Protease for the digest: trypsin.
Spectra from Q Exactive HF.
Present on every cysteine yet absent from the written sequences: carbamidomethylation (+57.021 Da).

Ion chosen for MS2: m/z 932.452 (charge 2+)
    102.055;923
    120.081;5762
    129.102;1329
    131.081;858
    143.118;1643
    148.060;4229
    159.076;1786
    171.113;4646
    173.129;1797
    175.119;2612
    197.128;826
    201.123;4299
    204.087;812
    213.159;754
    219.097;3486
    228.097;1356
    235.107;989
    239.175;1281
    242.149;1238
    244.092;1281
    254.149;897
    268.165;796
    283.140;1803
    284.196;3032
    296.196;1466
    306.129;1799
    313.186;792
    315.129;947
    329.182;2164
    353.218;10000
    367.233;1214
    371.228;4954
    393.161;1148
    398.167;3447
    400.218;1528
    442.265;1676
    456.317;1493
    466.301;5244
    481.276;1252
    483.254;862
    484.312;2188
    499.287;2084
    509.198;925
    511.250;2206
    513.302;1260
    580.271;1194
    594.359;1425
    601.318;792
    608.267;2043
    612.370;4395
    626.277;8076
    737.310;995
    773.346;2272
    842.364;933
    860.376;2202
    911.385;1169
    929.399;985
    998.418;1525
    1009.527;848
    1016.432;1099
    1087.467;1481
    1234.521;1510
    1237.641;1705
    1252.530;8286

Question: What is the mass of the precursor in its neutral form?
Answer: Computed: 1862.889 Da. Method: (m/z − 1.00728) × 2.

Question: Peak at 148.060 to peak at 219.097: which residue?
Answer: The two peaks differ by 71.037; this matches alanine (A), residue mass 71.037.

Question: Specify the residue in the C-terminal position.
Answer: Residue: glutamate (E).

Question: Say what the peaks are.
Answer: imm E at 102.06 | imm F at 120.08 | int SA-CO at 131.08 | a2 at 143.12 | y1 at 148.06 | int SA at 159.08 | b2 at 171.11 | int IS-CO at 173.13 | int IS at 201.12 | int VI at 213.16 | y2 at 219.10 | int FS at 235.11 | int LQ at 242.15 | int QD at 244.09 | int QPG at 283.14 | b3 at 284.20 | y3 at 306.13 | int SLQ at 329.18 | b4-H2O at 353.22 | b4 at 371.23 | y4 at 393.16 | int PGQD at 398.17 | int ISLQ at 442.27 | a5 at 456.32 | b5-H2O at 466.30 | b5 at 484.31 | int PGQDL at 511.25 | b6-H2O at 594.36 | b6 at 612.37 | int PGQDLD at 626.28 | b10 at 1009.53 | y12-H2O at 1234.52 | b12 at 1237.64 | y12 at 1252.53

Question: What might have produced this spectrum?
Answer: AVISLQPGQDLDFSSSAE - 0.99

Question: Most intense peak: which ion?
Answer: m/z 353.218 is labelled b4-H2O, which refers to the first 4 residues (AVIS), charge 1+ after loss of water.

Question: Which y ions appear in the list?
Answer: y1, y2, y3, y4 and y12.

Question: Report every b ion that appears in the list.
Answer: b2, b3, b4, b5, b6, b10 and b12.